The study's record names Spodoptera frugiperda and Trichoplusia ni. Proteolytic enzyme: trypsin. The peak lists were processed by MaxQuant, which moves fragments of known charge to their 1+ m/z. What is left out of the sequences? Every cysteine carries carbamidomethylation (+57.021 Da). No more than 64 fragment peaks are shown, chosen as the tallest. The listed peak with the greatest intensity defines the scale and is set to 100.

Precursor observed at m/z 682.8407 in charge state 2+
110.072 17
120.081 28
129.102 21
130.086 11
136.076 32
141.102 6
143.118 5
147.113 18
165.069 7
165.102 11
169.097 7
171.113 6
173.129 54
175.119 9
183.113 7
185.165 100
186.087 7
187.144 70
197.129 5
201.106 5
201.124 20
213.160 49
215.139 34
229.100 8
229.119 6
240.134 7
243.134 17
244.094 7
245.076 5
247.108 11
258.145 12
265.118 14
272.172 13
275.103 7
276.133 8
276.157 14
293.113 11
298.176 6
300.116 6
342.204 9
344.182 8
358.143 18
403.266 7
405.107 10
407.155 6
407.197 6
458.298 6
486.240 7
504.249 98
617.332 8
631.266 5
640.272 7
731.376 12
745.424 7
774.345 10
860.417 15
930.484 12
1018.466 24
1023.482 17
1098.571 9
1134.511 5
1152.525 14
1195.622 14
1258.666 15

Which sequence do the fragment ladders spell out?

The precursor appears at m/z 682.8407 with charge 2+; its neutral mass is 1363.667 Da.

y fragments, read from the C-terminus, starting with one water and one proton (19.018):
y1 147.113: +128.095 = K
y2 276.157: +129.044 = E
y3 407.197: +131.040 = M
y4 504.249: +97.052 = P
y5 617.332: +113.083 = L/I
y6 731.376: +114.044 = N
y7 860.417: +129.041 = E
y8 1023.482: +163.065 = Y
y9 1152.525: +129.043 = E
Remainder from the last y ion to MH+: 212.15 = tentatively L/I + V, order unknown

b series, read from the N-terminus, starting from a proton (1.007):
b2 213.160: +212.153 = tentatively L/I + V, order unknown
b3 342.204: +129.044 = E

Combined: [gap 212.153]EYENLPMEK. These steps give only the mass of each gap. I and L are not distinguished.

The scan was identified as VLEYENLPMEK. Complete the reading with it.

- VL: calculated 212.152, observed 212.153
Its calculated mass is 1363.669 Da, and the precursor gives 1363.667.

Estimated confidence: 0.99
What each peak is: [(129.102, "y1-H2O"), (130.086, "y1-NH3"), (136.076, "imm. Y"), (147.113, "y1"), (185.165, "a2"), (201.106, "int. PM-CO"), (213.160, "b2"), (215.139, "int. LE-CO"), (229.100, "int. PM"), (243.134, "int. LE"), (244.094, "int. EN"), (258.145, "y2-H2O"), (265.118, "int. EY-CO"), (275.103, "int. EY-H2O"), (276.157, "y2"), (293.113, "int. EY"), (342.204, "b3"), (358.143, "int. PME"), (407.155, "int. YEN"), (407.197, "y3"), (486.240, "y4-H2O"), (504.249, "y4"), (617.332, "y5"), (731.376, "y6"), (860.417, "y7"), (1023.482, "y8"), (1134.511, "y9-H2O"), (1152.525, "y9")]